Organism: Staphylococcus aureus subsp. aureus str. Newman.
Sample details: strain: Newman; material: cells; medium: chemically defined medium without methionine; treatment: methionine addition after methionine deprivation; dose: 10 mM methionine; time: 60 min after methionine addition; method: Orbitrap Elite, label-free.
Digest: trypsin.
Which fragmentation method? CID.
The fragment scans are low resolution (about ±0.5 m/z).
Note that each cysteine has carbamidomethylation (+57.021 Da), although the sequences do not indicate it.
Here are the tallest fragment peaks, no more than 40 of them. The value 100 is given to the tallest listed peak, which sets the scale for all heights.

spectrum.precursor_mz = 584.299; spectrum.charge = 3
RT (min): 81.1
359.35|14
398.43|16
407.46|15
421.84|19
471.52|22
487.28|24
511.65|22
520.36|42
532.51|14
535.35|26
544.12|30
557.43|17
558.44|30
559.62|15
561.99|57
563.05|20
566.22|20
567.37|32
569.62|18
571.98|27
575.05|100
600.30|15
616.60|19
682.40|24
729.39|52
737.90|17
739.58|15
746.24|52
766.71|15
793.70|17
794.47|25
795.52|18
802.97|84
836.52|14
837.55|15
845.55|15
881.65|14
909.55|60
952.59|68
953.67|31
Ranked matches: {"REEGQEINLM(+15.99)QFIK": "confident"}
Formula: C75H123N21O25S | Explained intensity: 33% | Cleavages seen: 9 of 13 | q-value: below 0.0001 | From protein: FeS assembly ATPase SufC (sufC, A0A0H3K7Q2) | Location: 110-123
Peak identities: 398.43 y6(2+); 407.46 y3; 421.84 b7(2+); 535.35 y4; 600.30 b5; 682.40 y5; 729.39 b6; 746.24 b12(2+); 795.52 y6; 802.97 b13(2+); 909.55 y7